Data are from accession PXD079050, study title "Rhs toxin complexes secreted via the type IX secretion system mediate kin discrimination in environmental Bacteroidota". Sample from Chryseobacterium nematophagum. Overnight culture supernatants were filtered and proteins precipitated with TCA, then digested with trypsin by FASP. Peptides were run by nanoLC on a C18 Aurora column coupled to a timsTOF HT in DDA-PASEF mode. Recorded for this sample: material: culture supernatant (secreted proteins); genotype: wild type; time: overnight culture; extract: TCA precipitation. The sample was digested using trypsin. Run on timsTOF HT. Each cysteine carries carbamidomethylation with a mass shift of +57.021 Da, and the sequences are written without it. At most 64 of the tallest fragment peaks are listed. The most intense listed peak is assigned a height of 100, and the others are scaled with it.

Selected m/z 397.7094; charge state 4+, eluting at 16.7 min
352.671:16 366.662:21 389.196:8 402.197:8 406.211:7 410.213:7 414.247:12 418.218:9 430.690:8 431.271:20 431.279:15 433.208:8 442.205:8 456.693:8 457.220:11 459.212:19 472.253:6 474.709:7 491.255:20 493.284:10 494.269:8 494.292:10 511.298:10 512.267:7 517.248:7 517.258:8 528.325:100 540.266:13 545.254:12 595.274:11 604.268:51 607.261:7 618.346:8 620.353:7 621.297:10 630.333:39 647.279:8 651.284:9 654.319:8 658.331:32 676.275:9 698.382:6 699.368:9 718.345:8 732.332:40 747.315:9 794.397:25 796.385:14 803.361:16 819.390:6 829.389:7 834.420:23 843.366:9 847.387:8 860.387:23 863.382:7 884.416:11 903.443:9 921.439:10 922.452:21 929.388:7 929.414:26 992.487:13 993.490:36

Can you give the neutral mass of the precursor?
By the relation M = (m/z − 1.00728) × 4, M is 1586.808 Da.

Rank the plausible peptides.
- M(ox)RYHQAGSIPQKR - secure, 98%

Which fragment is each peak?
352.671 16 ?
366.662 21 b5^2
389.196 8 ?
402.197 8 ?
406.211 7 ?
410.213 7 ?
414.247 12 y3-NH3
418.218 9 ?
430.690 8 b7^2
431.271 20 y3
431.279 15 ?
433.208 8 ?
442.205 8 ?
456.693 8 ?
457.220 11 ?
459.212 19 ?
472.253 6 ?
474.709 7 ?
491.255 20 ?
493.284 10 ?
494.269 8 ?
494.292 10 ?
511.298 10 y4-NH3
512.267 7 ?
517.248 7 ?
517.258 8 ?
528.325 100 y4
540.266 13 b4-CH4SO
545.254 12 ?
595.274 11 ?
604.268 51 b4
607.261 7 ?
618.346 8 ?
620.353 7 ?
621.297 10 ?
630.333 39 ?
647.279 8 ?
651.284 9 ?
654.319 8 ?
658.331 32 ?
676.275 9 ?
698.382 6 ?
699.368 9 ?
718.345 8 ?
732.332 40 b5
747.315 9 ?
794.397 25 ?
796.385 14 b7-CH4SO
803.361 16 b6
819.390 6 ?
829.389 7 ?
834.420 23 ?
843.366 9 b7-NH3
847.387 8 ?
860.387 23 b7
863.382 7 ?
884.416 11 ?
903.443 9 ?
921.439 10 ?
922.452 21 ?
929.388 7 ?
929.414 26 b8-H2O
992.487 13 ?
993.490 36 ?

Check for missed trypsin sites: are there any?
2, on the C-terminal side of R2 and K12.

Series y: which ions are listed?
y3 and y4.

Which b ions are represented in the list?
b4, b5, b6 and b7.

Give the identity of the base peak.
The peak at m/z 528.325 comes from y4, that is, the last 4 residues (PQKR), charge 1+.